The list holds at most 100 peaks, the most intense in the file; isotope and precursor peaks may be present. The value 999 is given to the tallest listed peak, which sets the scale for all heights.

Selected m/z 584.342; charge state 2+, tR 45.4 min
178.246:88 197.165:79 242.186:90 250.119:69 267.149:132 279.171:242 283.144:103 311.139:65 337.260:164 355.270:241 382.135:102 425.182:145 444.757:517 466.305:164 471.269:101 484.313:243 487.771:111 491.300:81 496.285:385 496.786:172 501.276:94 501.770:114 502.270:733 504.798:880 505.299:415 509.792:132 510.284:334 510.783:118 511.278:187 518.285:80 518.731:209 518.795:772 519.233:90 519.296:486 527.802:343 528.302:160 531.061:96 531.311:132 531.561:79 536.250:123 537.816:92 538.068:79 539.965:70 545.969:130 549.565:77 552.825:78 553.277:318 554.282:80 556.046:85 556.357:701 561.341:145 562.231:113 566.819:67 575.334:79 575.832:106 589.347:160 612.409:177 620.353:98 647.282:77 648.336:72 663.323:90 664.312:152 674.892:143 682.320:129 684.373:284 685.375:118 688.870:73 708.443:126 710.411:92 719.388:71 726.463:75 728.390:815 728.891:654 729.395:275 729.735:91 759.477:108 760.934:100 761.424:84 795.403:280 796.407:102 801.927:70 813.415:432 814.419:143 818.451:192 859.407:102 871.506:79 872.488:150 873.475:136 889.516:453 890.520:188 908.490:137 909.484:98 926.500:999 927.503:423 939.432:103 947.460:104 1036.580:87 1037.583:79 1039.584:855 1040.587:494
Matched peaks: y2 at 279.17, y5 at 684.37, y6 at 813.42, y7 at 926.50, y8 at 1039.58, b2 at 242.19, b3 at 355.27, b4 at 484.31, b5 at 612.41, b7 at 889.52, b8 at 1036.58, b8++ at 518.80, y6-H2O at 795.40, y7-H2O at 908.49, b3-H2O at 337.26, b4-H2O at 466.31, b6-H2O at 708.44, b7-H2O at 871.51, b7-NH3 at 872.49, b8-H2O++ at 509.79, b8-NH3++ at 510.28, precursor-H2O++ at 575.33, precursor-NH3++ at 575.83, internal-NYF at 425.18, internal-KNYF at 553.28, b8-NH3++ isotope at 510.78, b8++ isotope at 519.30, internal-KNYF isotope at 554.28, y5 isotope at 685.38, y6-H2O isotope at 796.41, y6 isotope at 814.42, b7 isotope at 890.52, y7 isotope at 927.50, b8 isotope at 1037.58, y8 isotope at 1040.59
Leading candidate: KLIEKNYFL
Conf.: 99%
Other candidates: none in contention
PTMs: none | Elemental formula: C57H90N12O14 | Calculated mass: 1166.6699 Da | Bond coverage: 7 of 8 | Protein: ATP-dependent RNA helicase DDX18 (DDX18, Q9NVP1) | Order taken from the database: N6-Y7

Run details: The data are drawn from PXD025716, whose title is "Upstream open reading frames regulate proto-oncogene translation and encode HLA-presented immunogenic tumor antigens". The material is from Homo sapiens. Digestion: none; peptides measured without protease treatment. Frag. method: CID.